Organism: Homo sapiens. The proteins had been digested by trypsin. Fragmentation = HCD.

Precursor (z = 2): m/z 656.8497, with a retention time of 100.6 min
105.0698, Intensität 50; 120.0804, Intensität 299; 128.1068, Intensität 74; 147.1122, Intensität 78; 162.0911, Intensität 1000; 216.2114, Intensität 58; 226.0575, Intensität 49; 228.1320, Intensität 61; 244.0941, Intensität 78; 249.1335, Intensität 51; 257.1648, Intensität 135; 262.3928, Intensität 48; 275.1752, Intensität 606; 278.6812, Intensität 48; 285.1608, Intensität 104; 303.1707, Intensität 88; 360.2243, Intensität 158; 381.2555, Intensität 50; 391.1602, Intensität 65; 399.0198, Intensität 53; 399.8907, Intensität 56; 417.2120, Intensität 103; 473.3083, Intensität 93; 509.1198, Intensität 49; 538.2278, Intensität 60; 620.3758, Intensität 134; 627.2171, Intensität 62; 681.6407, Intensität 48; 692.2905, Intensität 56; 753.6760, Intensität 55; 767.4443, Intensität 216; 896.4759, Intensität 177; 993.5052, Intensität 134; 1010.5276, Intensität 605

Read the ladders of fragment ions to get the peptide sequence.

The precursor m/z of 656.8497 at charge 2+ translates to a neutral mass of 1311.685 Da.

y ions, from the C-terminus, starting at water plus a proton (19.018):
y1 147.1122: +128.0944 = K
y3 360.2243: +213.1121 = possibly G + R, or N + V (order not shown)
y4 473.3083: +113.0840 = L/I
y5 620.3758: +147.0675 = F
y6 767.4443: +147.0685 = F
y8 1010.5276: +243.0833 = possibly D + Q, or E + N, or G + W (order not shown)
From: last y ion; to: whole peptide (MH+); difference: 302.16 = an unresolved gap

b fragments, read from the N-terminus, starting with one proton (1.007):
b 303.1707: +302.1634 = an unresolved gap
b 417.2120: +114.0413 = N

The complement of y 767.4443 lies 129.04 from b 417.2120: E

Partial sequence: <302.1634>NEFFL<213.1121>K. Any L could be I.

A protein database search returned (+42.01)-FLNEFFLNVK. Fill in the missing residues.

(+42.01)-FL accounts for the 302.1634 gap (calc. 302.163).
NV accounts for the 213.1121 gap (calc. 213.111).
The peptide's calculated mass is 1311.686 Da.

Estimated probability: 99%
Annotated peaks: immonium F 120.0804; y1 147.1122; a1 162.0911; int LN 228.1320; int NE 244.0941; a2 275.1752; b2-H2O 285.1608; b2 303.1707; y3 360.2243; int NEF 391.1602; b3 417.2120; y4 473.3083; int NEFF 538.2278; y5 620.3758; y6 767.4443; y8-NH3 993.5052; y8 1010.5276